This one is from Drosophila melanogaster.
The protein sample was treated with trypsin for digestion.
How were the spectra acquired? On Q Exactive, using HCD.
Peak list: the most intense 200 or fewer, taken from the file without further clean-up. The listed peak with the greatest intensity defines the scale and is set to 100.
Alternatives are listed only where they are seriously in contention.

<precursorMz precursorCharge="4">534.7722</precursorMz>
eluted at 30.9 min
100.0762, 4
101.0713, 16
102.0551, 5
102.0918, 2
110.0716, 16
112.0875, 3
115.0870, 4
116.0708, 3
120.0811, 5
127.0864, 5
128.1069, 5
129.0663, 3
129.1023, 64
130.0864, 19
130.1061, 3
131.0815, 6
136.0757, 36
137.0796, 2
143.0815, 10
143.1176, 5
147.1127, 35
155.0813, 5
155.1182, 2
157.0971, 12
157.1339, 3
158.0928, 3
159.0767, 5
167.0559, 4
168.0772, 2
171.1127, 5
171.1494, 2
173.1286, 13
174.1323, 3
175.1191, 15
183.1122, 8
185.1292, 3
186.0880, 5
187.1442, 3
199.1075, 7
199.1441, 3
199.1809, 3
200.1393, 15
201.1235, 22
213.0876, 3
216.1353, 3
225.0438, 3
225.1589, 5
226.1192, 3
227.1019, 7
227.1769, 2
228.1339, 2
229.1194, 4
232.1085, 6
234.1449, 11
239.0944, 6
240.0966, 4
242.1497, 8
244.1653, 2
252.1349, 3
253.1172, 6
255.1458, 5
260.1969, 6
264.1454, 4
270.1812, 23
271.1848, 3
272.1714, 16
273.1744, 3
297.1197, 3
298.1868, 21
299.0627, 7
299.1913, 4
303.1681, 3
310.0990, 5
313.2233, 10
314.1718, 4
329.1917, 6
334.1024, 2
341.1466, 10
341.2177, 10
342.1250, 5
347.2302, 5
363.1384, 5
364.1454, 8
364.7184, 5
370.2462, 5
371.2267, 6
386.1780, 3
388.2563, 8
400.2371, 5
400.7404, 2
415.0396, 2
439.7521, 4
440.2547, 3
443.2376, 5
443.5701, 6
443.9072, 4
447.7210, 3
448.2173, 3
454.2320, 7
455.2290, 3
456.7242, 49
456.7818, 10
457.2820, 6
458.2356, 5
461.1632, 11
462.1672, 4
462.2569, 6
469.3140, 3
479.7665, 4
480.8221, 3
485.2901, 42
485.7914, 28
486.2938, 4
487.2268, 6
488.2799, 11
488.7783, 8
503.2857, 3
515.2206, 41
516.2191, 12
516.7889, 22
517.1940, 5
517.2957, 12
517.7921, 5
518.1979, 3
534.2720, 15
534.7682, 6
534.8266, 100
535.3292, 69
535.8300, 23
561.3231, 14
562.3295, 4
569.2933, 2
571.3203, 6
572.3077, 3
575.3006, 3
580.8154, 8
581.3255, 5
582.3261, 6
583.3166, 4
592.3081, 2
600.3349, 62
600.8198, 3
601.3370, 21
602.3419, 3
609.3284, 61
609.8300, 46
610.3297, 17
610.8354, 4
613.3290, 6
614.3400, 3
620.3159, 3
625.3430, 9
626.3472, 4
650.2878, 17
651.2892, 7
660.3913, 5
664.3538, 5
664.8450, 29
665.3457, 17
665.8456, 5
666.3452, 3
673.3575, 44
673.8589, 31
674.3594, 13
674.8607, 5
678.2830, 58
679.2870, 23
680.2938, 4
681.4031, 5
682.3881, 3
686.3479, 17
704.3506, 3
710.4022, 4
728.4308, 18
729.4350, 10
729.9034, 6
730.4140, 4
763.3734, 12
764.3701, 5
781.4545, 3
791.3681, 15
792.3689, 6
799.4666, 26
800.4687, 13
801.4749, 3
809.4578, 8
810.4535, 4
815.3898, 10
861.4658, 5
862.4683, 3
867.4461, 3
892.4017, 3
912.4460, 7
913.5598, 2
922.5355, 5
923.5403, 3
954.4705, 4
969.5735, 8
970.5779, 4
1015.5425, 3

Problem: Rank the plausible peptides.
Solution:
#1 RDGGEYIQGQGPPRPQQPR 99%

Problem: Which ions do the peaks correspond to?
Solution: y1 (175.1191); y2 (272.1714); y5 (625.3430); y7++ (439.7521); y8++ (488.2799); y9++ (516.7889); y10++ (580.8154); y11++ (609.3284); y12++ (673.3575); y13++ (729.9034); b4 (386.1780); b5 (515.2206); b6 (678.2830); b7 (791.3681); y1-NH3 (158.0928); y2-NH3 (255.1458); y7-NH3 (861.4658); y8-NH3++ (479.7665); y9-NH3 (1015.5425); y10-NH3++ (572.3077); y11-NH3++ (600.8198); y12-NH3++ (664.8450); y15-NH3++ (867.4461); a5 (487.2268); a6 (650.2878); a7 (763.3734); int. GPP (252.1349); immonium Q (101.0713); immonium E (102.0551); immonium R-NH3 (112.0875); immonium Y (136.0757); immonium Y isotope (137.0796); y2 isotope (273.1744); y7++ isotope (440.2547); y8++ isotope (488.7783); b5 isotope (516.2191); y9++ isotope (517.2957); y11++ isotope (609.8300); y11++ 2nd isotope (610.3297); y11++ 3rd isotope (610.8354); y5 isotope (626.3472); a6 isotope (651.2892); y12-NH3++ isotope (665.3457); y12-NH3++ 2nd isotope (665.8456); y12-NH3++ 3rd isotope (666.3452); y12++ isotope (673.8589); y12++ 2nd isotope (674.3594); y12++ 3rd isotope (674.8607); b6 isotope (679.2870); b6 2nd isotope (680.2938); a7 isotope (764.3701); b7 isotope (792.3689); y7-NH3 isotope (862.4683)

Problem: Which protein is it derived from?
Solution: LD37574p (yps, Q95RE4), residues 299 to 317.

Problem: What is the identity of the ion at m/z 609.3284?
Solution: m/z 609.3284 is due to y11++, that is, the last 11 residues (GQGPPRPQQPR), charge 2+.